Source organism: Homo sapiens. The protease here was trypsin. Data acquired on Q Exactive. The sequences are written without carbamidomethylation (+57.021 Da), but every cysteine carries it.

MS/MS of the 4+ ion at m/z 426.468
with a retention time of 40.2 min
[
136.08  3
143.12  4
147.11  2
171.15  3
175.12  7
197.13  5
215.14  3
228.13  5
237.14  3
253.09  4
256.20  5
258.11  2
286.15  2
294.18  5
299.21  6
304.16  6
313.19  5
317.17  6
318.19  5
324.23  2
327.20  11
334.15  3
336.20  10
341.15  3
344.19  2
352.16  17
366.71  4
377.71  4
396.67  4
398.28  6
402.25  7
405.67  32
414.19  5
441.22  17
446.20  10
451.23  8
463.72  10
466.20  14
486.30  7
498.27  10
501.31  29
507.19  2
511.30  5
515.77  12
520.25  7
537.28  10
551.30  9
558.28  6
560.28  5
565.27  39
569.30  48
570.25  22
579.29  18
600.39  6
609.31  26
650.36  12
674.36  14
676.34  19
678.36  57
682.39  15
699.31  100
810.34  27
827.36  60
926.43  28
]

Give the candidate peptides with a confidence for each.
1) VDHVNLVVQEEHER | 99%

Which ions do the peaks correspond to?
175.12 y1, 304.16 y2, 441.22 y3, 699.31 y5, 827.36 y6, 414.19 y6(2+), 926.43 y7, 463.72 y7(2+), 352.16 b3, 451.23 b4, 565.27 b5, 678.36 b6, 286.15 y2-18, 341.15 y5-18(2+), 810.34 y6-17, 405.67 y6-17(2+), 334.15 b3-18, 537.28 a5, 650.36 a6, 228.13 int(NL), 237.14 int(HV), 253.09 int(DH), 258.11 int(QE), 327.20 int(VNL), 466.20 int(DHVN)